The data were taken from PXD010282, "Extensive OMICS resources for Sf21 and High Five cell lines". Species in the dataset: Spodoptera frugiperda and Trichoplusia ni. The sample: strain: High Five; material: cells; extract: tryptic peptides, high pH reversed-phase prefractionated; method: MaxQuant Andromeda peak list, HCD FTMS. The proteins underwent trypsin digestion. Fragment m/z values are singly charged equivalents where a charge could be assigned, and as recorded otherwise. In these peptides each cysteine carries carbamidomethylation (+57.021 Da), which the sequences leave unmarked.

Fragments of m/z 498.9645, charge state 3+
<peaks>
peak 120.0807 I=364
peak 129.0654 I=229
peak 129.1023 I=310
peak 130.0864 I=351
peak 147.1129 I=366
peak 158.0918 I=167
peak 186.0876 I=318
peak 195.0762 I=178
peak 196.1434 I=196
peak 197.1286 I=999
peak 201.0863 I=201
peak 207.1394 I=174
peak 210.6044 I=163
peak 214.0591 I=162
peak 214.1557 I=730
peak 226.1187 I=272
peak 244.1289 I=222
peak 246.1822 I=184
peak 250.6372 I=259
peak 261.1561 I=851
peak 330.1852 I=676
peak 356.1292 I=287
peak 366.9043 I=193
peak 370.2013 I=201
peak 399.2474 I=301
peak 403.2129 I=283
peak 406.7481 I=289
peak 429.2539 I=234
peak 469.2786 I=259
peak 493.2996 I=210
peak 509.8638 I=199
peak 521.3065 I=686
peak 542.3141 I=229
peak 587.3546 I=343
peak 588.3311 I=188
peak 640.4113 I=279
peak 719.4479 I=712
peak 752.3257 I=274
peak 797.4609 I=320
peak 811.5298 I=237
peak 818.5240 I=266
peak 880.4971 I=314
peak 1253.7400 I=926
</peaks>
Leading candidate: QIGIQHVVVFINK
Assignment confidence: high
Modified residues: none
Monoisotopic mass: 1493.8718 Da
Mass error: -0.1 ppm
Intensity explained: 47%
Bonds covered: 7 of 12
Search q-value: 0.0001
Order not fixed by the main ion series: Q1-I2, G3-I4, Q5-H6, F10-I11
Labelled peaks:
mz,ion
120.0807,Imm-F
129.1023,y(1)-H2O
130.0864,y(1)-NH3
147.1129,y(1)
214.1557,a(2)
244.1289,y(2)-NH3
261.1561,y(2)
330.1852,b(6)-H2O^2
429.2539,b(8)-H2O^2
521.3065,y(4)
542.3141,y(9)^2
719.4479,y(6)
818.5240,y(7)
1253.7400,y(11)